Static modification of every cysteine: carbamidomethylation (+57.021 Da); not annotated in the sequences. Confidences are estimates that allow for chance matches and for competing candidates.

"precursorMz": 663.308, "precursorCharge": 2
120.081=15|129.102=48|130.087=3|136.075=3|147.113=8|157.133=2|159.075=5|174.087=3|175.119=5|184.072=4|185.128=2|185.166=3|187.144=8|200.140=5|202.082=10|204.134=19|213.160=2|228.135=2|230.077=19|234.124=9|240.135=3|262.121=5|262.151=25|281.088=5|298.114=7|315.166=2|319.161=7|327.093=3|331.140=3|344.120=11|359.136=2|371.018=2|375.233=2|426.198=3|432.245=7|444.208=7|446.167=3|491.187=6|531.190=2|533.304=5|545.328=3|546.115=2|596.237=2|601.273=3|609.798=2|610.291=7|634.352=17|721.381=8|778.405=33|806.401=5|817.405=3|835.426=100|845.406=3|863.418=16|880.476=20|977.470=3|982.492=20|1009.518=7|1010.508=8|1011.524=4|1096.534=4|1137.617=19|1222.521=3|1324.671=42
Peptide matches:
- (+27.99)-NSNFGGSTSAISR (prob. 0.50)
- NS(+27.99)NFGGSTSAISR (prob. 0.35)
Observed mass: 1324.601 Da
Peak assignments (top candidate):
120.081: immonium F
157.133: internal-AI-CO
159.075: internal-SA
175.119: y1
185.128: internal-AI
202.082: a2
230.077: b2
262.151: y2
327.093: b3-NH3
344.120: b3
375.233: y3
491.187: b4
533.304: y5
634.352: y6
721.381: y7
778.405: y8
835.426: y9
982.492: y10
1096.534: y11

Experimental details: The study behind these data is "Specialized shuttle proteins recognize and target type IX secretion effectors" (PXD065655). Origin (species): Flavobacterium johnsoniae. Sample conditions: strain: CJ1827 (streptomycin-resistant derivative of ATCC 17061); material: cell lysate; medium: Casitone Yeast Extract (CYE); extract: anti-GFP co-immunoprecipitation after DSSO cross-linking. Proteins were proteolysed with trypsin. The experiment used Q Exactive Plus as its mass spectrometer. The software merged each recognised isotope cluster into one peak at charge 1.